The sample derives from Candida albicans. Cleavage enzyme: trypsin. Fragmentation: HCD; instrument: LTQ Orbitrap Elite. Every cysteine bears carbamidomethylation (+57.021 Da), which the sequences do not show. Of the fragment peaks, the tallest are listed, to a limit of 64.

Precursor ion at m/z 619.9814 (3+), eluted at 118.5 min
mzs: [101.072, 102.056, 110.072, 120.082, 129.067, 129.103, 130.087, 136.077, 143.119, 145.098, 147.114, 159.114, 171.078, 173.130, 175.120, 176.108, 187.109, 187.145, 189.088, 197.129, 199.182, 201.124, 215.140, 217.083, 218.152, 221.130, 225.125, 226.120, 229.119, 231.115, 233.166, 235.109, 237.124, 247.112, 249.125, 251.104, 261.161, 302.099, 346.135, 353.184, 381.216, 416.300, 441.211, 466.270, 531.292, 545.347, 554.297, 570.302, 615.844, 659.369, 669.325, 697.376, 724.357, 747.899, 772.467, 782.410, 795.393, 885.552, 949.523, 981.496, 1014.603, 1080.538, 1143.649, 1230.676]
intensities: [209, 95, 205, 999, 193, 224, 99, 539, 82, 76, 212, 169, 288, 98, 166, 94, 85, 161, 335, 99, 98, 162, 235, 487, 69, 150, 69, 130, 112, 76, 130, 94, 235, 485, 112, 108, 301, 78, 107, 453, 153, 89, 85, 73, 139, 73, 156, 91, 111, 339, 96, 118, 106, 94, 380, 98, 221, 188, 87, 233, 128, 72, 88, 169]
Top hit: TDFTYSEEILNELRK 0.99
Modified residues: none; Molecular formula: C82H128N20O29; Precursor mass error: +3.6 ppm; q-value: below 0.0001; Protein match: V-type proton ATPase subunit C (VMA5, Q5A2U9)
Fragment matches: y1 +K = 147.114; y3 +LR = 416.300; y4 +E = 545.347; y6 +LN = 772.467; y7 +I = 885.552; y8 +E = 1014.603; y9 +E = 1143.649; y10 +S = 1230.676; y10++ = 615.844; y11++ +Y = 697.376; y12++ +T = 747.899; b2 +TD = 217.083; y1-H2O = 129.103; y1-NH3 = 130.087; a2 = 189.088; Imm-E = 102.056; Imm-F = 120.082; Imm-Y = 136.077